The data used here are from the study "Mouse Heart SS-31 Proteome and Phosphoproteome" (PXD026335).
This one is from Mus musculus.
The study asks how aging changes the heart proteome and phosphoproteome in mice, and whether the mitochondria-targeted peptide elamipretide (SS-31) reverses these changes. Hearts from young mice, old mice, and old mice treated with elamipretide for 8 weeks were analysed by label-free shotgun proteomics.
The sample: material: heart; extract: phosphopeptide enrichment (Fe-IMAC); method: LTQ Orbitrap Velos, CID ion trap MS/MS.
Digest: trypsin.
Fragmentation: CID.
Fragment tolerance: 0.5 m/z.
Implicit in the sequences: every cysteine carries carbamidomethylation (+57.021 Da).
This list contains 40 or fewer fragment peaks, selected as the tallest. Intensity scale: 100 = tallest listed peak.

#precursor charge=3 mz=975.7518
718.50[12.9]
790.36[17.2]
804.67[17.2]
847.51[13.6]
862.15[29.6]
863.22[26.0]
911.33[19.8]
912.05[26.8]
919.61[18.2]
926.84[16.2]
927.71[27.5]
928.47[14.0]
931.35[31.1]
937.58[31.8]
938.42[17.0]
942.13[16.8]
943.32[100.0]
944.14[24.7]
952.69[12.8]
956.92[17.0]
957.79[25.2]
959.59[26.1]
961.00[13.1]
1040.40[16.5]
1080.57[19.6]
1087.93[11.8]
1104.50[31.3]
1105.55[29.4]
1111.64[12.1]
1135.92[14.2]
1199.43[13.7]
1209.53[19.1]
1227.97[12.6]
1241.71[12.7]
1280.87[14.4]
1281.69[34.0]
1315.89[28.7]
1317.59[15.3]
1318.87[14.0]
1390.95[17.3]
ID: VPVSGDVKEET(+79.97)EEENVEQEENQEAK 45%; or VPVS(+79.97)GDVKEETEEENVEQEENQEAK 45%
Too few site-determining ions to place the modification firmly.
Protein match: Nebulette (Nebl, Q0II04); Position in protein: 3-27; Species: Mus musculus; Neutral mass: 2924.234 Da
Ion assignments under the best match: y9 or b19 2+ 1104.50 | b15 2+ or b16-H3PO4 2+ 862.15 | y22 2+ or y23-H3PO4 2+ 1315.89 | b9 or b16 2+ 911.33 | b14 2+ 804.67 | b10 1040.40 | b17-H3PO4 2+ 926.84 | y11 1317.59